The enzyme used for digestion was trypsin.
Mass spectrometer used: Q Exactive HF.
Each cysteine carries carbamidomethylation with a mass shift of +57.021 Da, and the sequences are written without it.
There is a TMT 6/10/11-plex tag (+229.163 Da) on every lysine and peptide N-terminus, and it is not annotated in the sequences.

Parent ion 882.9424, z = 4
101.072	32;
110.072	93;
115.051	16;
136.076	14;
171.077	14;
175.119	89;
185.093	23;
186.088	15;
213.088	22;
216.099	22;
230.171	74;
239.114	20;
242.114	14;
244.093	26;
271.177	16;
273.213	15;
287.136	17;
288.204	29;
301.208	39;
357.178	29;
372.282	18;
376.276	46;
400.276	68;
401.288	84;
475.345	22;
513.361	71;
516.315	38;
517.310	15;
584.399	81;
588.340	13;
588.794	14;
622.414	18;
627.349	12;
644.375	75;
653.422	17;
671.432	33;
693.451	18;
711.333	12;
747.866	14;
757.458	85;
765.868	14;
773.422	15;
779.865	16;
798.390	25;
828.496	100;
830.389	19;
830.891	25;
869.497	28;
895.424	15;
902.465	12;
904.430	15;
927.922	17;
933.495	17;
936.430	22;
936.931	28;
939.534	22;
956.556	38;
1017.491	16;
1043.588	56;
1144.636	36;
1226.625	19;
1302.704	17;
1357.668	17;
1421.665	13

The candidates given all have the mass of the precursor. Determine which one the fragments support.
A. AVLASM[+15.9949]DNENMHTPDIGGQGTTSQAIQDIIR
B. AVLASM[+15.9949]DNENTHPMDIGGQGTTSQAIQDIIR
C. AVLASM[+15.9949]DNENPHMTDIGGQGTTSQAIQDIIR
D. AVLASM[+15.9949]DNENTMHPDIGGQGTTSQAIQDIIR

Select A (AVLASM[+15.9949]DNENMHTPDIGGQGTTSQAIQDIIR).

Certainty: 0.99
Identified fragments:
mz,ion
101.072,immonium Q
110.072,immonium H
115.051,internal-GG
175.119,y1
185.093,internal-PD-CO
186.088,internal-GQ
213.088,internal-PD
216.099,internal-SQ
230.171,tag ion
239.114,internal-HT
244.093,internal-NE
271.177,y2-NH3
273.213,a1
287.136,internal-QGT
288.204,y2
301.208,b1
357.178,internal-IQD
372.282,a2
400.276,b2
401.288,y3
513.361,b3
516.315,y4
584.399,b4
627.349,y5-NH3
644.375,y5
653.422,b5-H2O
671.432,b5
757.458,y6
779.865,b12++
828.496,y7
830.389,b13++
830.891,b13++ isotope
869.497,b7-CH4SO
904.430,y25+++
927.922,b15-NH3++
933.495,b7
936.430,b15++
936.931,b15++ isotope
939.534,y8-NH3
956.556,y8
1043.588,y9
1144.636,y10
1226.625,b10-CH4SO
1302.704,y12
1357.668,b11-CH4SO
1421.665,b11